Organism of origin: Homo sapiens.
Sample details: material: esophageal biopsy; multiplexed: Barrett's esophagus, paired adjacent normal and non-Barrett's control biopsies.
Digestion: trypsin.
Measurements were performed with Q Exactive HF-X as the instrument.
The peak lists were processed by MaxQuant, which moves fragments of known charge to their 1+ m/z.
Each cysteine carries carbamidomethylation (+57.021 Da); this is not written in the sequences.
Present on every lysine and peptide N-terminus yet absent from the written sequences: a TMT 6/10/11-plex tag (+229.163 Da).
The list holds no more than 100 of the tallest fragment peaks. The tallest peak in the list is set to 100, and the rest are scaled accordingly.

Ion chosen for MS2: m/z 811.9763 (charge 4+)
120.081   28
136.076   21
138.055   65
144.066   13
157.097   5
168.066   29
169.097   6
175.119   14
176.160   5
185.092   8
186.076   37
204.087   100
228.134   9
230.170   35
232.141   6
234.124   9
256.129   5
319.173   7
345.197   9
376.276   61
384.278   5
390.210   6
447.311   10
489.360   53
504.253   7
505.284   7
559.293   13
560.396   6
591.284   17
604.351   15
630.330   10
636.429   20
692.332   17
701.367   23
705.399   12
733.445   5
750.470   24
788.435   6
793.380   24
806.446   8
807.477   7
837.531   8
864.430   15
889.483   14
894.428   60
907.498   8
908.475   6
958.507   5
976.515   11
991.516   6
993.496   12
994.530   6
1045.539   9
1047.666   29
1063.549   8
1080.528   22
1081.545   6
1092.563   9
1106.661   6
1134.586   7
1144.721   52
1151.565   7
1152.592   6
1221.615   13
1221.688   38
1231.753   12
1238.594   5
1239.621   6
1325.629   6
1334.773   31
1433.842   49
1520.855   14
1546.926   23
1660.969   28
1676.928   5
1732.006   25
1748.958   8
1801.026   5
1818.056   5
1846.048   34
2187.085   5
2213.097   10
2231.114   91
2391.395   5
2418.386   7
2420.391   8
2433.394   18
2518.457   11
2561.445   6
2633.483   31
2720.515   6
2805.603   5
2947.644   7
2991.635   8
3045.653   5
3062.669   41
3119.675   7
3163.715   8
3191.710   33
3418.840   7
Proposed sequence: DYGALKDIVINANPASPPLSLLVLHR (high, 99%)
Modifications: only the fixed ones; Calculated monoisotopic mass: 3243.8749 Da; Precursor mass error: +0.4 ppm; Share of listed intensity explained: 25%; Backbone bonds with an ion: 14 of 25; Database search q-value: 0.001; From protein: Aminoacyl tRNA synthase complex-interacting multifunctional protein 2 (AIMP2, Q13155); Measured neutral mass: 3243.876 Da; Stretches of unproven order: Y2-K6, P14-A15, P18-L19, S20-H25
Ions assigned: y_10 = 1144.721, b_9 = 1433.842, b_7 = 1221.688, cleaved tag = 230.170, b_13 = 1846.048, b_8 = 1334.773, y_9 = 1047.666, b_11 = 1660.969, b_12 = 1732.006, b_10 = 1546.926, immonium Y = 136.076, y_1 = 175.119, y_11 = 1231.753, b_1 = 345.197, y_7 = 837.531, precursor-H2O^4 = 807.477, b_6 = 1106.661, int PAS = 256.129, a_13 = 1818.056